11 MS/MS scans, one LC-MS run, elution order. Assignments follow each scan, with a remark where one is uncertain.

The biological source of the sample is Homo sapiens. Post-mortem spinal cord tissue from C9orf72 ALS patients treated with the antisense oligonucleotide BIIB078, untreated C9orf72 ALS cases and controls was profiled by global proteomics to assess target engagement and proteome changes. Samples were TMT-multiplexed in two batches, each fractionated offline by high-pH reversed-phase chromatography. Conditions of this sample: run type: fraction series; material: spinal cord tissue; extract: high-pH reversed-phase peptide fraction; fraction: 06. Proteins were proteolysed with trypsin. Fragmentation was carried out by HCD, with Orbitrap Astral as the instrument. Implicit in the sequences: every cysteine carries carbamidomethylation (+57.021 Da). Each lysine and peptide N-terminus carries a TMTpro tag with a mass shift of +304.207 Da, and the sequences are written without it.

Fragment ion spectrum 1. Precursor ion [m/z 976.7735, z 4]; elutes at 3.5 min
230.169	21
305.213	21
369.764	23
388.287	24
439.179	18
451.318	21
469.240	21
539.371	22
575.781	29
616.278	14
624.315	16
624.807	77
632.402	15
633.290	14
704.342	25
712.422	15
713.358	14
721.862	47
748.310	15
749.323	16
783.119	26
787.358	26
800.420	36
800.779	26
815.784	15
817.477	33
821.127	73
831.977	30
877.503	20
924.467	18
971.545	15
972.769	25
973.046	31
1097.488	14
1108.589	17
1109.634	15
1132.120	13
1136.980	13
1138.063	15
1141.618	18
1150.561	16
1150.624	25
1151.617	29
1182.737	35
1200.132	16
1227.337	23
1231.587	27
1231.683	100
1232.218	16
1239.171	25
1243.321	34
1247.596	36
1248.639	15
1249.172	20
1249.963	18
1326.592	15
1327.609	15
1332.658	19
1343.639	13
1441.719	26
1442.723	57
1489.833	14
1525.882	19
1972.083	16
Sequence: KVIQWCTHHKDDPPPPEDDENK selected as M+2 [80%]
Interpreted peaks:
230.169	21	none
305.213	21	whole tag
369.764	23	none
388.287	24	none
439.179	18	none
451.318	21	y1
469.240	21	none
539.371	22	b4 2+
575.781	29	y7 2+
616.278	14	none
624.315	16	y8 2+
624.807	77	none
632.402	15	b5 2+
633.290	14	PPPPED internal
704.342	25	none
712.422	15	b6 2+
713.358	14	none
721.862	47	none
748.310	15	none
749.323	16	none
783.119	26	none
787.358	26	none
800.420	36	HKDD internal
800.779	26	none
815.784	15	none
817.477	33	none
821.127	73	b12 3+
831.977	30	none
877.503	20	none
924.467	18	y5
971.545	15	none
972.769	25	none
973.046	31	none
1097.488	14	none
1108.589	17	none
1109.634	15	none
1132.120	13	none
1136.980	13	none
1138.063	15	none
1141.618	18	none
1150.561	16	y7
1150.624	25	none
1151.617	29	none
1182.737	35	none
1200.132	16	none
1227.337	23	none
1231.587	27	y16-NH3 2+
1231.683	100	none
1232.218	16	none
1239.171	25	none
1243.321	34	none
1247.596	36	y8
1248.639	15	none
1249.172	20	none
1249.963	18	none
1326.592	15	none
1327.609	15	y9-NH3
1332.658	19	none
1343.639	13	none
1441.719	26	y10
1442.723	57	y10 iso1
1489.833	14	b17 2+
1525.882	19	none
1972.083	16	none

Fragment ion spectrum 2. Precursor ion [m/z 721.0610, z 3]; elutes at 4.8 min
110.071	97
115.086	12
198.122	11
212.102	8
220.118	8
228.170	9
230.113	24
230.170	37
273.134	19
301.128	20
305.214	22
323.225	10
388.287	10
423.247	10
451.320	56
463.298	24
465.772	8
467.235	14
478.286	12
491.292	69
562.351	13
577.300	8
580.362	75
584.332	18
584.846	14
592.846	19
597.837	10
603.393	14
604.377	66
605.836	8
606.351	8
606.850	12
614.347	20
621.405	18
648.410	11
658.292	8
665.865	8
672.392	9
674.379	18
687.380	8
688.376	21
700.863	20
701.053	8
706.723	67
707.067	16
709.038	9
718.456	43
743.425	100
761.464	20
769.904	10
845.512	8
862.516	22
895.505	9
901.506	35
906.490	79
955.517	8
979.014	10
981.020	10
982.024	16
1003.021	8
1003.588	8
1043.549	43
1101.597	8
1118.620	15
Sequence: WIR[Deamidated]TQQHYYEK [90%]
Mass error: -0.1 ppm
Intensity explained: 57%
Interpreted peaks:
110.071	97	imm H
115.086	12	none
198.122	11	none
212.102	8	TQ-H2O internal
220.118	8	none
228.170	9	none
230.113	24	TQ internal
230.170	37	none
273.134	19	HY-CO internal
301.128	20	HY internal
305.214	22	whole tag
323.225	10	none
388.287	10	none
423.247	10	b4-NH3 2+
451.320	56	y1
463.298	24	a1
465.772	8	none
467.235	14	none
478.286	12	none
491.292	69	b1
562.351	13	y2-H2O
577.300	8	y6-H2O 2+
580.362	75	y2
584.332	18	none
584.846	14	none
592.846	19	none
597.837	10	none
603.393	14	none
604.377	66	b2
605.836	8	none
606.351	8	none
606.850	12	none
614.347	20	none
621.405	18	none
648.410	11	none
658.292	8	none
665.865	8	none
672.392	9	none
674.379	18	none
687.380	8	none
688.376	21	none
700.863	20	y8 2+
701.053	8	none
706.723	67	none
707.067	16	none
709.038	9	none
718.456	43	none
743.425	100	y3
761.464	20	b3
769.904	10	none
845.512	8	none
862.516	22	b4
895.505	9	none
901.506	35	none
906.490	79	y4
955.517	8	none
979.014	10	none
981.020	10	none
982.024	16	none
1003.021	8	none
1003.588	8	none
1043.549	43	y5
1101.597	8	b6-NH3
1118.620	15	b6

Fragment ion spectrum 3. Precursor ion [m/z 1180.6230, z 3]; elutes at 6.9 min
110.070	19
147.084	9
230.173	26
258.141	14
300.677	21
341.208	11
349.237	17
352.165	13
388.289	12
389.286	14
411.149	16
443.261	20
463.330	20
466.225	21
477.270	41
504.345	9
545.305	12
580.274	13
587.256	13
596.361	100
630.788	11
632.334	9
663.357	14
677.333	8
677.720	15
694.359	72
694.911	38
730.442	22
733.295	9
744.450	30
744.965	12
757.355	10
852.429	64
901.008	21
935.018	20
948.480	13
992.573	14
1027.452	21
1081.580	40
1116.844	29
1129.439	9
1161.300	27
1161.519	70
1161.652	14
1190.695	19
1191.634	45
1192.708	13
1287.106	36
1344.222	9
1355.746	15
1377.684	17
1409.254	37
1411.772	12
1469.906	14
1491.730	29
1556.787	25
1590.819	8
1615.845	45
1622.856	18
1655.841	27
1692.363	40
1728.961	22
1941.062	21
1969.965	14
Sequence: ANGNPKPTVQWM[Oxidation]VNGEPLQSAPPNPNR selected as M+2 [30%]; ANGNPKPTVQWM[Oxidation]VNGEPLQ[Deamidated]SAPPNPNR selected as M+1 [25%]
Interpreted peaks (first sequence):
110.070	19	none
147.084	9	none
230.173	26	none
258.141	14	none
300.677	21	none
341.208	11	none
349.237	17	none
352.165	13	none
388.289	12	none
389.286	14	none
411.149	16	none
443.261	20	none
463.330	20	none
466.225	21	none
477.270	41	none
504.345	9	none
545.305	12	none
580.274	13	y5-NH3
587.256	13	none
596.361	100	none
630.788	11	none
632.334	9	none
663.357	14	none
677.333	8	y6-NH3
677.720	15	none
694.359	72	y6
694.911	38	b8 2+
730.442	22	none
733.295	9	none
744.450	30	b9 2+
744.965	12	none
757.355	10	none
852.429	64	y8
901.008	21	none
935.018	20	none
948.480	13	none
992.573	14	none
1027.452	21	none
1081.580	40	b14 2+
1116.844	29	none
1129.439	9	none
1161.300	27	none
1161.519	70	none
1161.652	14	none
1190.695	19	b6
1191.634	45	none
1192.708	13	none
1287.106	36	none
1344.222	9	none
1355.746	15	none
1377.684	17	none
1409.254	37	none
1411.772	12	none
1469.906	14	none
1491.730	29	none
1556.787	25	none
1590.819	8	none
1615.845	45	none
1622.856	18	none
1655.841	27	none
1692.363	40	none
1728.961	22	none
1941.062	21	none
1969.965	14	none

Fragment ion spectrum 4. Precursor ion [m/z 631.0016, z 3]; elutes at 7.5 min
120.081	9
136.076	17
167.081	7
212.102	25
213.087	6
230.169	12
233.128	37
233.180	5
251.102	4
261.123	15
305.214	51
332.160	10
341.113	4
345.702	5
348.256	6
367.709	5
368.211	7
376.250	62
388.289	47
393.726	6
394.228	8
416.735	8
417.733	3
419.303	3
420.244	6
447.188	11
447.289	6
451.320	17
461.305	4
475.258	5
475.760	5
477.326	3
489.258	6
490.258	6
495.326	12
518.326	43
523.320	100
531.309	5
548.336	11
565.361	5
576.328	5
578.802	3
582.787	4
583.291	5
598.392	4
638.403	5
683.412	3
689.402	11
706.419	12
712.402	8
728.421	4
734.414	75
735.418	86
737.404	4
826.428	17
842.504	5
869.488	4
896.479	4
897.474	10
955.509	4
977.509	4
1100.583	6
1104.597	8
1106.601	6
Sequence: unknown

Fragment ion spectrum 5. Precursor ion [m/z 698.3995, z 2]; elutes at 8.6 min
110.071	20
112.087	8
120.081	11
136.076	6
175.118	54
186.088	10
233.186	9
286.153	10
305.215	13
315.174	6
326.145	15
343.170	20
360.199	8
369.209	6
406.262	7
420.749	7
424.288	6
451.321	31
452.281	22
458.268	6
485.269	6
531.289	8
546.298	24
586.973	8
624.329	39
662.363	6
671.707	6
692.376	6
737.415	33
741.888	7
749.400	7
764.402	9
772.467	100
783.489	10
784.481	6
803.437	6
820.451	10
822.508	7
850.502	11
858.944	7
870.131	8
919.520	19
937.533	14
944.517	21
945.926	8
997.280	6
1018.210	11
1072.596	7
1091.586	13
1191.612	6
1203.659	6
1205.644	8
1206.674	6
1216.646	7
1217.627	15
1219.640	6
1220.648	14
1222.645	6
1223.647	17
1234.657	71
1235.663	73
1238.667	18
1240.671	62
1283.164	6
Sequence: FGDIISVGQR [99%]
Mass error: +0.1 ppm
Intensity explained: 42%
Interpreted peaks:
110.071	20	none
112.087	8	imm R-NH3
120.081	11	imm F
136.076	6	none
175.118	54	y1
186.088	10	none
233.186	9	none
286.153	10	y2-NH3
305.215	13	whole tag
315.174	6	none
326.145	15	none
343.170	20	y3-NH3
360.199	8	y3
369.209	6	none
406.262	7	none
420.749	7	none
424.288	6	a1
451.321	31	none
452.281	22	b1
458.268	6	none
485.269	6	none
531.289	8	none
546.298	24	y5
586.973	8	none
624.329	39	b3
662.363	6	none
671.707	6	none
692.376	6	none
737.415	33	b4
741.888	7	none
749.400	7	none
764.402	9	none
772.467	100	y7
783.489	10	none
784.481	6	none
803.437	6	none
820.451	10	none
822.508	7	a5
850.502	11	b5
858.944	7	none
870.131	8	none
919.520	19	b6-H2O
937.533	14	b6
944.517	21	y9
945.926	8	none
997.280	6	none
1018.210	11	none
1072.596	7	none
1091.586	13	none
1191.612	6	none
1203.659	6	b9-H2O
1205.644	8	none
1206.674	6	none
1216.646	7	none
1217.627	15	none
1219.640	6	none
1220.648	14	none
1222.645	6	none
1223.647	17	none
1234.657	71	none
1235.663	73	none
1238.667	18	none
1240.671	62	none
1283.164	6	none

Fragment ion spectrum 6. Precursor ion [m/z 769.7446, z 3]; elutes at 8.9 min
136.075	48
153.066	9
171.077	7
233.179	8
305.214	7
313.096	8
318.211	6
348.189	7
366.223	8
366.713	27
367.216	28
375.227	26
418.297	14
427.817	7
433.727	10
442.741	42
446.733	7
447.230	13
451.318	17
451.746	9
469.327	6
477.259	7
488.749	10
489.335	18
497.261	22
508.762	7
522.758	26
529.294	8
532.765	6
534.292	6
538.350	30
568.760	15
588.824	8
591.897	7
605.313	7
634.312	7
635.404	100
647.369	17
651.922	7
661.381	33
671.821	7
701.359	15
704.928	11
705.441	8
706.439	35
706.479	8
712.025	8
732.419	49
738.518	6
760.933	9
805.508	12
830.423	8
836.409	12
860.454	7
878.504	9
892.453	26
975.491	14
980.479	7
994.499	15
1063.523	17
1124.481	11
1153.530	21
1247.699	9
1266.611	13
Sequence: LAGDACTCLYAVAPSK selected as M+2 [99%]
Intensity explained: 45%
Interpreted peaks:
136.075	48	imm Y
153.066	9	none
171.077	7	none
233.179	8	none
305.214	7	whole tag
313.096	8	none
318.211	6	none
348.189	7	LYA internal
366.223	8	none
366.713	27	none
367.216	28	none
375.227	26	none
418.297	14	b1
427.817	7	none
433.727	10	none
442.741	42	none
446.733	7	none
447.230	13	none
451.318	17	y1
451.746	9	none
469.327	6	none
477.259	7	none
488.749	10	none
489.335	18	b2
497.261	22	none
508.762	7	none
522.758	26	none
529.294	8	none
532.765	6	none
534.292	6	none
538.350	30	y2
568.760	15	none
588.824	8	none
591.897	7	none
605.313	7	none
634.312	7	none
635.404	100	y3
647.369	17	none
651.922	7	none
661.381	33	b4
671.821	7	none
701.359	15	none
704.928	11	none
705.441	8	none
706.439	35	y4
706.479	8	none
712.025	8	none
732.419	49	b5
738.518	6	none
760.933	9	none
805.508	12	y5
830.423	8	none
836.409	12	none
860.454	7	none
878.504	9	none
892.453	26	b6
975.491	14	b7-H2O
980.479	7	none
994.499	15	none
1063.523	17	none
1124.481	11	none
1153.530	21	b8
1247.699	9	none
1266.611	13	b9

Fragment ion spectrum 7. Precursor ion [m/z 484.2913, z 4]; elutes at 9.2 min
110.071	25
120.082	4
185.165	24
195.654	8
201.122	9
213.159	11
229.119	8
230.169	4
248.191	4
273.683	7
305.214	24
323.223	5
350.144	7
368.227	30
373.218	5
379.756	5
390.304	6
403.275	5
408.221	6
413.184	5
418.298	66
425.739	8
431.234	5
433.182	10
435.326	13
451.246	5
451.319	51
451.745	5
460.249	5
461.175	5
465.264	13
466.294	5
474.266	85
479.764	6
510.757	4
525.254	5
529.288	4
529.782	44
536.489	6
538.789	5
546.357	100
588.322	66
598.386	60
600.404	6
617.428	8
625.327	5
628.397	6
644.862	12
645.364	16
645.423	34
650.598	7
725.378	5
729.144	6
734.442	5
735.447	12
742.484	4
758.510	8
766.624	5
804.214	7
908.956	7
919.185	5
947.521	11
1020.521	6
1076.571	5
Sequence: IQVLVEPDHFK selected as M+1 [99%]
Intensity explained: 79%
Interpreted peaks:
110.071	25	imm H
120.082	4	imm F
185.165	24	VL-CO internal
195.654	8	none
201.122	9	VE-CO internal
213.159	11	VL internal
229.119	8	VE internal
230.169	4	none
248.191	4	none
273.683	7	none
305.214	24	whole tag
323.223	5	none
350.144	7	PDH internal
368.227	30	y3 2+
373.218	5	none
379.756	5	none
390.304	6	a1
403.275	5	none
408.221	6	none
413.184	5	none
418.298	66	b1
425.739	8	y4 2+
431.234	5	none
433.182	10	none
435.326	13	none
451.246	5	none
451.319	51	y1
451.745	5	none
460.249	5	none
461.175	5	none
465.264	13	y5-H2O 2+
466.294	5	none
474.266	85	y5 2+
479.764	6	none
510.757	4	none
525.254	5	none
529.288	4	none
529.782	44	y6-H2O 2+
536.489	6	none
538.789	5	y6 2+
546.357	100	b2
588.322	66	y7 2+
598.386	60	y2
600.404	6	none
617.428	8	a3
625.327	5	none
628.397	6	b3-NH3
644.862	12	y8 2+
645.364	16	y8 2+ iso1
645.423	34	b3
650.598	7	none
725.378	5	none
729.144	6	none
734.442	5	none
735.447	12	y3
742.484	4	none
758.510	8	b4
766.624	5	none
804.214	7	none
908.956	7	none
919.185	5	none
947.521	11	y5
1020.521	6	none
1076.571	5	y6

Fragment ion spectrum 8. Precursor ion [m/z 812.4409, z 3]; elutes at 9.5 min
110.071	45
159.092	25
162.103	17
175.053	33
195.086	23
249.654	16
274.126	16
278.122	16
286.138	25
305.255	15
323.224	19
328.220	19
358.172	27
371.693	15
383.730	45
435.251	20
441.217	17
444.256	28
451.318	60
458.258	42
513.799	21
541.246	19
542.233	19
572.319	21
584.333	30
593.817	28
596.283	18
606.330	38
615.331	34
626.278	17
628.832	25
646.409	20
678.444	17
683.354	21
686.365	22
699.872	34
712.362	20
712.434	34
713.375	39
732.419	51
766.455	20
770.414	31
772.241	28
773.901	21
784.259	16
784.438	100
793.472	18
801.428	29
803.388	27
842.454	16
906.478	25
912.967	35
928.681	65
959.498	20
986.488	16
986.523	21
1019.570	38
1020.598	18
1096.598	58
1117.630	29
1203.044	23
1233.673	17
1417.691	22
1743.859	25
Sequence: GHLATMLNSWPEDNIK selected as M+1 [75%]
Interpreted peaks:
110.071	45	imm H
159.092	25	imm W
162.103	17	none
175.053	33	none
195.086	23	none
249.654	16	none
274.126	16	none
278.122	16	none
286.138	25	none
305.255	15	none
323.224	19	none
328.220	19	none
358.172	27	none
371.693	15	none
383.730	45	b5-H2O 2+
435.251	20	none
441.217	17	none
444.256	28	none
451.318	60	y1
458.258	42	b6 2+
513.799	21	none
541.246	19	none
542.233	19	none
572.319	21	none
584.333	30	none
593.817	28	none
596.283	18	none
606.330	38	b9-H2O 2+
615.331	34	b9 2+
626.278	17	none
628.832	25	none
646.409	20	none
678.444	17	y3
683.354	21	none
686.365	22	none
699.872	34	none
712.362	20	none
712.434	34	none
713.375	39	none
732.419	51	none
766.455	20	b5-H2O
770.414	31	none
772.241	28	none
773.901	21	none
784.259	16	none
784.438	100	none
793.472	18	y4
801.428	29	none
803.388	27	none
842.454	16	none
906.478	25	none
912.967	35	none
928.681	65	none
959.498	20	y14-H2O 2+
986.488	16	none
986.523	21	none
1019.570	38	y6
1020.598	18	none
1096.598	58	none
1117.630	29	none
1203.044	23	none
1233.673	17	none
1417.691	22	none
1743.859	25	none

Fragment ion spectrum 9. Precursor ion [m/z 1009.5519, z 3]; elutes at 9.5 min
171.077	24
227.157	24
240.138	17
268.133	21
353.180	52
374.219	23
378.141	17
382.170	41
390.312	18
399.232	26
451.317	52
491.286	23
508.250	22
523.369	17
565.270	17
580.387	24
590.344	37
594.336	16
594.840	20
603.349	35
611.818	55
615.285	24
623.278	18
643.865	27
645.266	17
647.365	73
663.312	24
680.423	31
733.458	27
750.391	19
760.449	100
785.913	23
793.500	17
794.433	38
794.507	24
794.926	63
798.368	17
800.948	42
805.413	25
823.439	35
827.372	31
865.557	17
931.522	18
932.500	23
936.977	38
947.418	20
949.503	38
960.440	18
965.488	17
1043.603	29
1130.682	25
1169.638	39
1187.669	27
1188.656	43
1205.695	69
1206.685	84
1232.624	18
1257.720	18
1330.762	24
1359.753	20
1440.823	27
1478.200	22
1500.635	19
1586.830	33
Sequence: GEVGLP[Oxidation]GLSGPVGPP[Oxidation]GNP[Oxidation]GANGLTGAK [30%]
Interpreted peaks:
171.077	24	none
227.157	24	none
240.138	17	none
268.133	21	none
353.180	52	none
374.219	23	none
378.141	17	none
382.170	41	PP[Oxidation]GN internal
390.312	18	none
399.232	26	none
451.317	52	y1
491.286	23	b2
508.250	22	none
523.369	17	none
565.270	17	none
580.387	24	none
590.344	37	b3
594.336	16	y10-H2O 2+
594.840	20	y10-NH3 2+
603.349	35	y10 2+
611.818	55	none
615.285	24	none
623.278	18	none
643.865	27	none
645.266	17	none
647.365	73	b4
663.312	24	none
680.423	31	y4
733.458	27	none
750.391	19	none
760.449	100	b5
785.913	23	none
793.500	17	y5
794.433	38	none
794.507	24	none
794.926	63	none
798.368	17	none
800.948	42	none
805.413	25	none
823.439	35	none
827.372	31	none
865.557	17	none
931.522	18	none
932.500	23	none
936.977	38	none
947.418	20	none
949.503	38	none
960.440	18	none
965.488	17	none
1043.603	29	b8
1130.682	25	none
1169.638	39	b10-H2O
1187.669	27	b10
1188.656	43	y10-NH3
1205.695	69	y10
1206.685	84	none
1232.624	18	none
1257.720	18	none
1330.762	24	none
1359.753	20	none
1440.823	27	b13
1478.200	22	none
1500.635	19	none
1586.830	33	y14

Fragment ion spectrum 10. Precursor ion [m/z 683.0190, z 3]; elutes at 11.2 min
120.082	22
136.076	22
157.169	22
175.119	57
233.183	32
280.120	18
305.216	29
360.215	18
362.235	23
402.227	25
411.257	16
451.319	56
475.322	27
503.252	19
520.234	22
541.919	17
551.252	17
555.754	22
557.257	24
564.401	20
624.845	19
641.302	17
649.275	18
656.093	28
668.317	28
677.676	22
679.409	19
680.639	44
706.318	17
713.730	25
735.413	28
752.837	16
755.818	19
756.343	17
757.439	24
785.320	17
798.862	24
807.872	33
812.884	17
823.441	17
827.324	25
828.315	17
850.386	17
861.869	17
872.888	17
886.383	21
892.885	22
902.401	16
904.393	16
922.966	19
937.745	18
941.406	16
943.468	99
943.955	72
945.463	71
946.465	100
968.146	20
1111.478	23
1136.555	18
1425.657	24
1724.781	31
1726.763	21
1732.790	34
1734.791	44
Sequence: GIFGFTDSDCIGK and a sodium ion in place of a proton (+21.982 Da), position not fixed by the fragments [40%]
Interpreted peaks:
120.082	22	imm F
136.076	22	none
157.169	22	none
175.119	57	none
233.183	32	none
280.120	18	none
305.216	29	whole tag
360.215	18	none
362.235	23	b1
402.227	25	none
411.257	16	none
451.319	56	y1
475.322	27	b2
503.252	19	y6 2+
520.234	22	none
541.919	17	none
551.252	17	none
555.754	22	none
557.257	24	none
564.401	20	none
624.845	19	none
641.302	17	none
649.275	18	none
656.093	28	none
668.317	28	none
677.676	22	none
679.409	19	b4
680.639	44	none
706.318	17	none
713.730	25	none
735.413	28	none
752.837	16	none
755.818	19	none
756.343	17	none
757.439	24	none
785.320	17	none
798.862	24	none
807.872	33	none
812.884	17	none
823.441	17	none
827.324	25	none
828.315	17	none
850.386	17	none
861.869	17	none
872.888	17	none
886.383	21	none
892.885	22	none
902.401	16	none
904.393	16	none
922.966	19	none
937.745	18	none
941.406	16	none
943.468	99	none
943.955	72	none
945.463	71	none
946.465	100	none
968.146	20	none
1111.478	23	none
1136.555	18	none
1425.657	24	y10
1724.781	31	none
1726.763	21	none
1732.790	34	none
1734.791	44	none

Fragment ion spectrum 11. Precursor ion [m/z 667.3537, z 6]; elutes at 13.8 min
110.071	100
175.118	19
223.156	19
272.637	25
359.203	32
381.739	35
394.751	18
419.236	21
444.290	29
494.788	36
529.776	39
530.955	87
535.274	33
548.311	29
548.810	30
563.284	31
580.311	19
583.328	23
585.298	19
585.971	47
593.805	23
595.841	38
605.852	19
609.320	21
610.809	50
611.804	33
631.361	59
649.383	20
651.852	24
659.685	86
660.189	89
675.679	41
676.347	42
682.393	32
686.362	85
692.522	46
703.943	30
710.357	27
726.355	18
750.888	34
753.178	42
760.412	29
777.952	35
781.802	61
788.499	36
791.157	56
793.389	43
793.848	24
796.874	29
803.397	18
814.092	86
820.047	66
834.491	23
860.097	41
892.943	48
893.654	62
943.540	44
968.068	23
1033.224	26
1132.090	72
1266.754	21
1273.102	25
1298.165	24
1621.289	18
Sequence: no peptide assigned